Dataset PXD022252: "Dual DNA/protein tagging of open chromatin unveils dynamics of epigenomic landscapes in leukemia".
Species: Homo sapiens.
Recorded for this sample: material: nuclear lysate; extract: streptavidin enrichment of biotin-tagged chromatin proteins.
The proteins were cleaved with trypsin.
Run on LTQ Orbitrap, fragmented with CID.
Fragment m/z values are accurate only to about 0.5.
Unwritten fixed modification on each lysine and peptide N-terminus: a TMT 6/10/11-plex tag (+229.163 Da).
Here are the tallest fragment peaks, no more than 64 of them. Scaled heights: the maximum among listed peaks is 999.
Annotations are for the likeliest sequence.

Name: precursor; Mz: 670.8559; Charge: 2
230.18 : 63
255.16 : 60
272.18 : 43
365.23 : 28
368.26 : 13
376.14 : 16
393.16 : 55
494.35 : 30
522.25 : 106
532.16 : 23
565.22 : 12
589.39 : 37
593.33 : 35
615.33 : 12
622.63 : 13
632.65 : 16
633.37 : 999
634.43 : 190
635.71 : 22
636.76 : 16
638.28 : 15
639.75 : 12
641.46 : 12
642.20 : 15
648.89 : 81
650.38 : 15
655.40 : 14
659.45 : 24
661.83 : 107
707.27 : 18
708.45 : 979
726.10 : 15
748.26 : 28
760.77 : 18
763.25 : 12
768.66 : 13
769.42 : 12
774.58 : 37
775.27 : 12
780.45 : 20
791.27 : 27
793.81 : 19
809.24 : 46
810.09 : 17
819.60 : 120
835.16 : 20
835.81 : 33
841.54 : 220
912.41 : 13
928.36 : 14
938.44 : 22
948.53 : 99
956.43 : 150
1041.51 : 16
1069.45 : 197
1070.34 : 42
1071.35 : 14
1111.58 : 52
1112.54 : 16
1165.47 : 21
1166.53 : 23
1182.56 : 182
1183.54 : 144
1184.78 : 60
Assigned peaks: 255.16 (y2-NH3) | 272.18 (y2) | 365.23 (a1) | 393.16 (b1) | 494.35 (a2) | 522.25 (b2) | 532.16 (y4) | 593.33 (b3) | 633.37 (y5) | 634.43 (y5 isotope) | 661.83 (precursor-H2O++) | 708.45 (b4) | 748.26 (y6) | 791.27 (b5-H2O) | 809.24 (b5) | 810.09 (b5 isotope) | 819.60 (y7) | 938.44 (b6-H2O) | 948.53 (y8) | 956.43 (b6) | 1069.45 (b7) | 1070.34 (b7 isotope) | 1166.53 (b8)
Candidates:
#1 YEADTFLPR	99%
Modifications: only the fixed ones | Chemical formula: C59[13C]4H94N13[15N]O18 | Calculated monoisotopic mass: 1339.6975 Da | Explained intensity: 71% | Protein: Helicase SRCAP (SRCAP, Q6ZRS2) | Position in protein: 958-966 | Precursor neutral mass: 1339.697 Da | Order taken from the database: none